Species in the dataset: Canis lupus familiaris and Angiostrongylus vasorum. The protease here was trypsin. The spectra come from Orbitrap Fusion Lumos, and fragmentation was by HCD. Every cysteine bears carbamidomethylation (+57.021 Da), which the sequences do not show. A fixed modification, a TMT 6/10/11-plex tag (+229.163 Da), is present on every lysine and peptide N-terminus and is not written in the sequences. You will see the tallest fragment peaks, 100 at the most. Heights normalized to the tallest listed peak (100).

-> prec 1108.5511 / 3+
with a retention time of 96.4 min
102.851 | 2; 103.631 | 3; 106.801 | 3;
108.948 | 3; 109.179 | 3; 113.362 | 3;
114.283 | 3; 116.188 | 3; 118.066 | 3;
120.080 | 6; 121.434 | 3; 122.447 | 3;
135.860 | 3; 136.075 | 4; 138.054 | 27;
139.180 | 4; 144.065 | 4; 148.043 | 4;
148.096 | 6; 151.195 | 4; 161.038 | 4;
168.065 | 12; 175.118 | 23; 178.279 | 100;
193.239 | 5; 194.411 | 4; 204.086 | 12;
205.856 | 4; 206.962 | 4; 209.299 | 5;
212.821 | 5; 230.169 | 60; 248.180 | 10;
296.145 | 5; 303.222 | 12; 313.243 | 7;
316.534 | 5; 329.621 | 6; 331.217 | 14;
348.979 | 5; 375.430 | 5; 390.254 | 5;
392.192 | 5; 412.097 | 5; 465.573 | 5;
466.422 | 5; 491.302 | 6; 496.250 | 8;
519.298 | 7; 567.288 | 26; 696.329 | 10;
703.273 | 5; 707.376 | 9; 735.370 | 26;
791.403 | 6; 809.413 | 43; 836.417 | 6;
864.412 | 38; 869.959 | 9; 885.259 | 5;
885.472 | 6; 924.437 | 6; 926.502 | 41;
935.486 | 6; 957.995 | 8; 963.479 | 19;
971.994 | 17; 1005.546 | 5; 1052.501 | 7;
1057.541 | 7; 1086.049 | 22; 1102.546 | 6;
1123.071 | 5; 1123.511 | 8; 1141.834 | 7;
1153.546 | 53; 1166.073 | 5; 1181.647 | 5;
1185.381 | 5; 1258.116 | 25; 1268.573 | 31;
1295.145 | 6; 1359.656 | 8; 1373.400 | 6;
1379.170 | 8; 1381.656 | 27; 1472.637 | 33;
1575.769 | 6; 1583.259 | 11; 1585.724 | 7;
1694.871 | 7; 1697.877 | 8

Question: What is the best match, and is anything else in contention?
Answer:
- TSTSEEVCSFDLKIDTQDIEASSFR (0.99)

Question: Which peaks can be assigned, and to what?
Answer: {"175.118": "y1", "496.250": "y4", "567.288": "y5", "696.329": "y6", "809.413": "y7", "924.437": "y8", "1052.501": "y9", "1153.546": "y10", "1268.573": "y11", "1381.656": "y12", "869.959": "y13++", "926.502": "y14++", "1057.541": "y16++", "1295.145": "y20++", "1359.656": "y21++", "331.217": "b1", "519.298": "b3", "735.370": "b5", "864.412": "b6", "963.479": "b7", "1123.511": "b8", "1472.637": "b11", "1585.724": "b12", "971.994": "b13++", "1086.049": "b15++", "1258.116": "b18++", "1379.170": "b20++", "392.192": "y3-NH3", "791.403": "y7-H2O", "303.222": "a1", "390.254": "a2", "491.302": "a3", "707.376": "a5", "836.417": "a6", "935.486": "a7", "1102.546": "precursor-H2O+++", "120.080": "Imm-F", "230.169": "intact tag"}

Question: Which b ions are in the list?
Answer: b1, b3, b5, b6, b7, b8, b11, b12, b13, b15, b18 and b20.

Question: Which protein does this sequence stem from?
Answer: Complement C5 (C5, A0A8I3NVC1, Canis lupus), residues 1368 to 1392; it is shared, with other genes numbering 1.

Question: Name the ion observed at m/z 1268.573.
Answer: It is y11 at m/z 1268.573: the last 11 residues (DTQDIEASSFR), charge 1+.

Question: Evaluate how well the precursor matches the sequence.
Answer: Since the calculated m/z is 1108.5500, the error works out to +1.0 ppm.